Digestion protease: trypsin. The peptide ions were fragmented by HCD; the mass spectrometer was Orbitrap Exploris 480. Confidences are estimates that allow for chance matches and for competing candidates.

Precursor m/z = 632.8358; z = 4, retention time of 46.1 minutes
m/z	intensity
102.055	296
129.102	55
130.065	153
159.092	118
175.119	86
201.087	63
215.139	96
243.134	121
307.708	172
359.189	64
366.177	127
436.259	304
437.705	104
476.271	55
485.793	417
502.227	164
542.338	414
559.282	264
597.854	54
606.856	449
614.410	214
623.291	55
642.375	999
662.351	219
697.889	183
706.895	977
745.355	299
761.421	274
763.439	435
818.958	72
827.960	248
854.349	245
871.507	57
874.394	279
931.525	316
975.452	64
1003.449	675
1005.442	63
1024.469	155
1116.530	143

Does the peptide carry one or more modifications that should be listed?
No modifications to list.

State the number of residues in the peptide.
Its length is 22 residues.

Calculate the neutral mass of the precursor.
Using (m/z − 1.00728) × 4, the mass is 2527.314 Da.

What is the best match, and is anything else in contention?
SSRIDWEELEAELVAADIGIRR [99%]

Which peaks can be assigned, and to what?
642.375 y12++, 706.895 y13++, 1003.449 b8, 606.856 y11++, 763.439 y14++, 485.793 y9++, 542.338 y10++, 436.259 y8++, 745.355 b6, 102.055 immonium E, 559.282 b5, 827.960 y15++, 614.410 y5, 697.889 y13-H2O++, 307.708 y5++, 502.227 b8++, 1116.530 b9, 243.134 EL internal, 159.092 immonium W, 437.705 b7++, 215.139 EL-CO internal, 175.119 y1, 818.958 y15-H2O++, 975.452 a8, 201.087 EA internal, 871.507 y8, 623.291 b10++, 597.854 y11-H2O++
Likely co-fragmented peptide: EHVPFDEIGIVWESIK [z=3] - 366.177 b3, 476.271 y4, 662.351 y5, 761.421 y6, 931.525 y8, 1024.469 b9